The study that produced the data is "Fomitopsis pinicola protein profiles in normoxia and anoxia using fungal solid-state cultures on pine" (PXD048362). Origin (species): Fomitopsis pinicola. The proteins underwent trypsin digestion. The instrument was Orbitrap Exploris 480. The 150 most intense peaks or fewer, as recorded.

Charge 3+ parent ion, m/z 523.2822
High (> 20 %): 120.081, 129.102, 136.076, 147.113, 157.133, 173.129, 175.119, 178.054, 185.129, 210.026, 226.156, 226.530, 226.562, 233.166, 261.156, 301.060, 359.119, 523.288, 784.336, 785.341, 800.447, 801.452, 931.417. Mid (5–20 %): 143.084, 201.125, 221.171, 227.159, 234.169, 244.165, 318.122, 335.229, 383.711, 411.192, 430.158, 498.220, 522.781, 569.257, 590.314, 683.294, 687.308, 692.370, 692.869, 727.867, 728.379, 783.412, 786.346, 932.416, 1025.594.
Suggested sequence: IAAGDDPKPITLDNK
Conf.: almost certain
Calculated mass: 1566.8253 Da | Mass error: -0.4 ppm | Bonds covered: 7 of 14 | From protein: Peptidase S9 prolyl oligopeptidase catalytic domain-containing protein (FOMPIDRAFT_1038194, S8F3J7) | Neutral mass: 1566.825 Da | Residues whose order the peaks leave open: A3-D6, P7-K8, P9-I10, T11-D13
Assignments: 147.113 [y1], 261.156 [y2], 590.314 [y5], 800.447 [y7], 1025.594 [y9], 692.370 [y13++], 727.867 [y14++], 185.129 [b2], 129.102 [y1-H2O], 783.412 [y7-NH3], 157.133 [a2], 359.119 [int(AGDD)], 692.869 [y13++ iso1], 801.452 [y7 iso1]